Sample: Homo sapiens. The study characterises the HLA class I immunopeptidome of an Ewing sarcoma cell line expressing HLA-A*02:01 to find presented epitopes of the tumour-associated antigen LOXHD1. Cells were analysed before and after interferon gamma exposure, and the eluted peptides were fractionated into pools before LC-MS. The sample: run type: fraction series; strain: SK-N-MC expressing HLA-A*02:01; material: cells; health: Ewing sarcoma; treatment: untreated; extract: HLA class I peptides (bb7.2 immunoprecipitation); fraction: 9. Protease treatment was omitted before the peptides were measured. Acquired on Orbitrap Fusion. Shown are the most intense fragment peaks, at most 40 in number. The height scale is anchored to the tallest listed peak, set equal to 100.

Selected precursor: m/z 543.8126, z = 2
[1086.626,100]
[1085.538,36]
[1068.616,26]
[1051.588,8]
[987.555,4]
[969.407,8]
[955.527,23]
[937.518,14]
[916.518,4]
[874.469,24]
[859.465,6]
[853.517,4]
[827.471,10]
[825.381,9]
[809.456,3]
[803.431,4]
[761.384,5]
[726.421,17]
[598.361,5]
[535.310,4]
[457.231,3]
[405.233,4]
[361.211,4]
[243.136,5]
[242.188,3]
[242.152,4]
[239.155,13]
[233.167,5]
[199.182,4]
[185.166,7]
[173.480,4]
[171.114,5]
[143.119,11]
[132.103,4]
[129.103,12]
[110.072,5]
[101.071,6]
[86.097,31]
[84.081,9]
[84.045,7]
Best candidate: GLLKDAQTQL
Match probability: 0.99
Other contenders: n/a
Mods: none; Precursor mass error: +2.4 ppm; Matched intensity: 59%; Bond coverage: 6 of 9; Taxon: Homo sapiens; Measured neutral mass: 1085.611 Da
Assignments: 84.045 imm Q-NH3, 84.081 imm K-NH3, 86.097 imm L/I, 101.071 imm Q, 132.103 y1, 143.119 a2, 171.114 b2, 242.152 y2-H2O, 243.136 y2-NH3, 361.211 y3, 405.233 b8-H2O^2+, 598.361 b6, 726.421 b7, 803.431 y7, 809.456 b8-H2O, 827.471 b8, 916.518 y8, 937.518 b9-H2O, 955.527 b9, 1086.626 precursor